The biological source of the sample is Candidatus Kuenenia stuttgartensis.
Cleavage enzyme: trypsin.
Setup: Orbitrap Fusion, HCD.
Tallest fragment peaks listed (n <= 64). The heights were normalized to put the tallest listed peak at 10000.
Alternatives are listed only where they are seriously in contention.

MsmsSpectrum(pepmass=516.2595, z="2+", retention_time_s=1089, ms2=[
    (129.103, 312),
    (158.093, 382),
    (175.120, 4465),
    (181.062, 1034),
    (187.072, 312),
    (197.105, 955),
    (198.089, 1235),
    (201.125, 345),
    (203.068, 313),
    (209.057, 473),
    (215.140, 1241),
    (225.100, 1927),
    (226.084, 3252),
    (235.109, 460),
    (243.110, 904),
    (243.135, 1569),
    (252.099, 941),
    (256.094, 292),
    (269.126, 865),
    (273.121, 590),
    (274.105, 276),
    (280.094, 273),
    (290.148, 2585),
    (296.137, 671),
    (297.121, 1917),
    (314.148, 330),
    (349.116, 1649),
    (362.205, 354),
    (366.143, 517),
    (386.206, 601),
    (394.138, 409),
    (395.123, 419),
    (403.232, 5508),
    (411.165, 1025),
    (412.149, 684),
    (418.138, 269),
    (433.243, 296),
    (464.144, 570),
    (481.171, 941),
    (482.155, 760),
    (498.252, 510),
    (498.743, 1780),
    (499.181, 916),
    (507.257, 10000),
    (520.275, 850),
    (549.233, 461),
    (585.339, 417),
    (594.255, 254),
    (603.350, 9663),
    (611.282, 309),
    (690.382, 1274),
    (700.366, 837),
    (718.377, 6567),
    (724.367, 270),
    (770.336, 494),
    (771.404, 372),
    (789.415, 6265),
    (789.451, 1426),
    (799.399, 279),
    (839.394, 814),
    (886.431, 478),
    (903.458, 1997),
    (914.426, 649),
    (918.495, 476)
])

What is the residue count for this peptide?
9 residues long.

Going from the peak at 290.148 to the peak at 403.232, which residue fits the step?
Observed difference: 113.084. Matching residue: leucine or isoleucine (L/I). Residue mass: 113.084.

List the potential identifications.
QNADSLLDR (confidence 0.99)

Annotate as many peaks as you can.
175.120,y1
290.148,y2
403.232,y3
603.350,y5
718.377,y6
789.415,y7
903.458,y8
243.110,b2
314.148,b3
158.093,y1-NH3
273.121,y2-NH3
386.206,y3-NH3
585.339,y5-H2O
700.366,y6-H2O
771.404,y7-H2O
886.431,y8-NH3
225.100,b2-H2O
226.084,b2-NH3
296.137,b3-H2O
297.121,b3-NH3
411.165,b4-H2O
412.149,b4-NH3
499.181,b5-NH3
611.282,b6-H2O
724.367,b7-H2O
839.394,b8-H2O
507.257,prec-H2O^2+
187.072,int AD
201.125,int SL
203.068,int DS
256.094,int ADS-H2O
274.105,int ADS
Looks chimeric with: IEVGISAGTGK (2+), giving b2 243.135, y4 362.205, y5 433.243, y6 520.275, y8 690.382, y9 789.451, y10 918.495